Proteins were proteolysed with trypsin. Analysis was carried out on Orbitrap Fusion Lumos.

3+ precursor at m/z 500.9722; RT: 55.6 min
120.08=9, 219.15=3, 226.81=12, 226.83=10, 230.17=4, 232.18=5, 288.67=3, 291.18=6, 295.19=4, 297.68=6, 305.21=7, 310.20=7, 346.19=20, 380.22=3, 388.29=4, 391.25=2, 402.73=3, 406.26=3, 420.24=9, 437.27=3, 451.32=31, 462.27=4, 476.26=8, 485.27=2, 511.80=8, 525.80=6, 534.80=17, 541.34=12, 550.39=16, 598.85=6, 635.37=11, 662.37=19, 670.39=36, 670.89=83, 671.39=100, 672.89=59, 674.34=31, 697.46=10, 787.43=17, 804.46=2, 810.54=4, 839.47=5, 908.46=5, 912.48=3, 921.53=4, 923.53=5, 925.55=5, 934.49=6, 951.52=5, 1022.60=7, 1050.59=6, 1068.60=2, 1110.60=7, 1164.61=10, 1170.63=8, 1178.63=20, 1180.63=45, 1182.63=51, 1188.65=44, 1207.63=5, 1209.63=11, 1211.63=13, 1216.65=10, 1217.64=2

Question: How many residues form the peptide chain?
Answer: It contains 7 residues.

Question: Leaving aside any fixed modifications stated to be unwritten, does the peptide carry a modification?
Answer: Yes, the peptide bears a TMTpro tag on the N-terminus and a TMTpro tag on K7.

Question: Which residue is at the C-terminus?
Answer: K (lysine).

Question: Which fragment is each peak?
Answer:
451.32,y1 +K(tmtpro)
550.39,y2 +V
697.46,y3 +F
810.54,y4 +I
541.34,y6^2+ +RD
420.24,b1 +(tmtpro)-D
288.67,b2^2+ +R
346.19,b3^2+ +D
804.46,b4 +I
402.73,b4^2+
951.52,b5 +F
476.26,b5^2+
1050.59,b6 +V
525.80,b6^2+
674.34,b3-17
787.43,b4-17
934.49,b5-17
923.53,a5
1022.60,a6
120.08,imm F
305.21,whole tag

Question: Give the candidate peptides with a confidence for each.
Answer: (tmtpro)-DRDIFVK(tmtpro), very strong